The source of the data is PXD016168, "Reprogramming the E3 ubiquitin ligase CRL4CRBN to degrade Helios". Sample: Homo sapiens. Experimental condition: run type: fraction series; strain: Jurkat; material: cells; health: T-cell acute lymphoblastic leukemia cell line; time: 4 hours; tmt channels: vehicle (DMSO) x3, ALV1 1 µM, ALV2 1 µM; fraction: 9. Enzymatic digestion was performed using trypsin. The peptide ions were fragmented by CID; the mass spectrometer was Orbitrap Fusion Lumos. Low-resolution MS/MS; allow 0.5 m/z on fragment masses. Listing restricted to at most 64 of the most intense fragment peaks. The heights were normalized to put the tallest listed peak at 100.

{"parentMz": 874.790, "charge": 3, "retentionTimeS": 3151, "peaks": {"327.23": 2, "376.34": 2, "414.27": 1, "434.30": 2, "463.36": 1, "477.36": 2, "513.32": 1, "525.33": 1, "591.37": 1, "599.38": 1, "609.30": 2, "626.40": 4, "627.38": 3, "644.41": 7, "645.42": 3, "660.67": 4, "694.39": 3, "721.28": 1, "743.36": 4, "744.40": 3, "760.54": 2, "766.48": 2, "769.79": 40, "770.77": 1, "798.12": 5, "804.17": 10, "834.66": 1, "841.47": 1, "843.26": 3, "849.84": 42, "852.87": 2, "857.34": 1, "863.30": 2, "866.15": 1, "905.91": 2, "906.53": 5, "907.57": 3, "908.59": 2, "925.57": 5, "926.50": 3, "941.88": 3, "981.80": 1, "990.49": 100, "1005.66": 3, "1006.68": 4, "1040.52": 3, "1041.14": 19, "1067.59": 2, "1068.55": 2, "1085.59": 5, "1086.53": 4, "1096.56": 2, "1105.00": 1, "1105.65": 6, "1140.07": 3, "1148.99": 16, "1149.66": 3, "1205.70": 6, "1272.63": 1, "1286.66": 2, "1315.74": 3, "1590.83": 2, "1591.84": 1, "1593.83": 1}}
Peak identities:
b3	327.23
b6-H2O	626.40
b6	644.41
b6 13C	645.42
y15(3+)	660.67
y16(3+)	694.39
y11(2+)	769.79
y19(3+)	804.17
y12(2+)	849.84
b9	925.57
b9 13C	926.50
y14(2+)	941.88
y15(2+)	990.49
y16(2+)	1040.52
b10-H2O	1067.59
b10-NH3	1068.55
b10	1085.59
b10 13C	1086.53
y18(2+)	1148.99
Suggested sequence: NVLSETPAIC(cam)PPQNTENQRPK(tmt)
Probability correct: 0.99
Modifications: carbamidomethylation on C10 and a TMT 6/10/11-plex tag on K21; Molecular formula: C108[13C]4H185N32[15N]O37S; Calculated monoisotopic mass: 2621.3434 Da; Backbone bonds with an ion: 7 of 20; Source protein: WD repeat and HMG-box DNA-binding protein 1 (WDHD1, O75717); Location: 999-1019